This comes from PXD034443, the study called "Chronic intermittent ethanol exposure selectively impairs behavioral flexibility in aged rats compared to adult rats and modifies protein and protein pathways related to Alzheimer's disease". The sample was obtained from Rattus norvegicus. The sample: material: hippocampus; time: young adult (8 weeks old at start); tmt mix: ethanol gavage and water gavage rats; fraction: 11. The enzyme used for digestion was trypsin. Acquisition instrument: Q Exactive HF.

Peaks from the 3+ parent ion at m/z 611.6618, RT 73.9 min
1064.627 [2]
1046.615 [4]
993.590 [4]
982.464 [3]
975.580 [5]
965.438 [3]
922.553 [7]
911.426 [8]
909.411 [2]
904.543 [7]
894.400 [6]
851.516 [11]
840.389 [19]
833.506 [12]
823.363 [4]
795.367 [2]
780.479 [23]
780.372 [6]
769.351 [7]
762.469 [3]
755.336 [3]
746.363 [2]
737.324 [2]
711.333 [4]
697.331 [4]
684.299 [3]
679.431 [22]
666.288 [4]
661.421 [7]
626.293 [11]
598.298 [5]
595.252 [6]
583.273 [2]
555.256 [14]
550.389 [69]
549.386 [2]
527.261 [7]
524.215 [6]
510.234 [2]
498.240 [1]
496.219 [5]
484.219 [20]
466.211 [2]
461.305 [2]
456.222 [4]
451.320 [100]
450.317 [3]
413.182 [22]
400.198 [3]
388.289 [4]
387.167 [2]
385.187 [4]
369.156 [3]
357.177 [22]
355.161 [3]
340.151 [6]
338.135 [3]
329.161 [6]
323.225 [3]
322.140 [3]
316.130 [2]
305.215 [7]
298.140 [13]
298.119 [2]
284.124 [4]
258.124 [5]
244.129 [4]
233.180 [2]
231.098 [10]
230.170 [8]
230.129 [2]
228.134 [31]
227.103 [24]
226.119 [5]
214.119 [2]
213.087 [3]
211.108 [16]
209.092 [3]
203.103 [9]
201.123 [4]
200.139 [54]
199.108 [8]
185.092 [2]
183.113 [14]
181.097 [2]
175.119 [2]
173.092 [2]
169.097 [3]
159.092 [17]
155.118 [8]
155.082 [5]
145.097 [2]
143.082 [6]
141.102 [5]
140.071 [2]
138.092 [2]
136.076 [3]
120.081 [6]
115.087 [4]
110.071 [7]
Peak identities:
y1+ +K[TMTpro]	451.320
y2+ +V	550.389
y3+ +E	679.431
y4+ +T	780.479
y5+ +A	851.516
y6+ +A	922.553
y7+ +A	993.590
y8+ +A	1064.627
b2+ +NL	228.134
b3+ +E	357.177
b5+ +PE	583.273
b6+ +W	769.351
b7+ +A	840.389
b8+ +A	911.426
b9+ +A	982.464
y3-H2O+	661.421
y4-H2O+	762.469
y5-H2O+	833.506
y6-H2O+	904.543
y7-H2O+	975.580
y8-H2O+	1046.615
b2-NH3+	211.108
b3-NH3+	340.151
b7-NH3+	823.363
b8-NH3+	894.400
b9-NH3+	965.438
a2+	200.139
int AA-CO	115.087
int AA	143.082
int AT-CO	145.097
int AT-H2O	155.082
int AT	173.092
int EP-CO	199.108
int TE-CO	203.103
int EP-H2O	209.092
int TE-H2O	213.087
int AAA	214.119
int AAT-H2O	226.119
int EP	227.103
int WA-CO	230.129
int TE	231.098
int AAT	244.129
int WA	258.124
int EW-H2O	298.119
int EW	316.130
int WAA	329.161
int EWA-H2O	369.156
int EWA	387.167
int WAAA	400.198
int PEW	413.182
int PEWA	484.219
int PEWAA	555.256
int PEWAAA	626.293
imm(W)	159.092
cleaved tag	305.215
ID: NLEPEWAAAATEVK[TMTpro]
Chance of being right: 0.99
Alternative assignments: none
Modifications: a TMTpro tag on K14
Calculated monoisotopic mass: 1831.9641 Da
Bond coverage: 11 of 13
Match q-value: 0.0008
Taxon: Rattus norvegicus
Measured neutral mass: 1831.964 Da